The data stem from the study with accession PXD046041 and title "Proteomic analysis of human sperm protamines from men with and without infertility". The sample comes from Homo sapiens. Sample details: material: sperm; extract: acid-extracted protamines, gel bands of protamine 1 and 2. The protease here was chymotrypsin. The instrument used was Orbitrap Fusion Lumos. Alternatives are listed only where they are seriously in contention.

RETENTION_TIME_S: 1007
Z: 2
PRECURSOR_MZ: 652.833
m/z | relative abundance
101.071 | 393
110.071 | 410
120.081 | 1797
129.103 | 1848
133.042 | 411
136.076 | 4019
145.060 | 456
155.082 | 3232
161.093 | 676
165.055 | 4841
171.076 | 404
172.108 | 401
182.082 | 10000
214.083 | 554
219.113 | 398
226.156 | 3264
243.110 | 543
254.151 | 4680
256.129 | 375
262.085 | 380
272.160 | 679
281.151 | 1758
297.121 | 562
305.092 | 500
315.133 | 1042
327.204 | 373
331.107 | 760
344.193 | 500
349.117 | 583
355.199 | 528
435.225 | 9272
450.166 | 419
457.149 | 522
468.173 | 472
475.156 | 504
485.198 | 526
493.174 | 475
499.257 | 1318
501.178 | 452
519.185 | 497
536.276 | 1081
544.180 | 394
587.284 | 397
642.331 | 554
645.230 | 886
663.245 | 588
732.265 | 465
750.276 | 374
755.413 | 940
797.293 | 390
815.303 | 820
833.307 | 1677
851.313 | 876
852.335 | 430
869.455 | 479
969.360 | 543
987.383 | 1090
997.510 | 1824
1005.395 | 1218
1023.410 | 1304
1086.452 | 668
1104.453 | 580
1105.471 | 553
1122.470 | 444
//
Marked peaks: 101.07: imm(Q) | 120.08: imm(F) | 161.09: y2 | 344.19: b3 | 435.23: b8^2+ | 499.26: b9^2+ | 642.33: b6 | 755.41: b7 | 869.46: b8 | 997.51: b9
Sequence: KTNPSNINQFAA - 99%
Molecular formula: C56H89N17O19; Species: Homo sapiens; Cleavage: one end was not made by the enzyme; Order taken from the database: K1-N3, P4-N6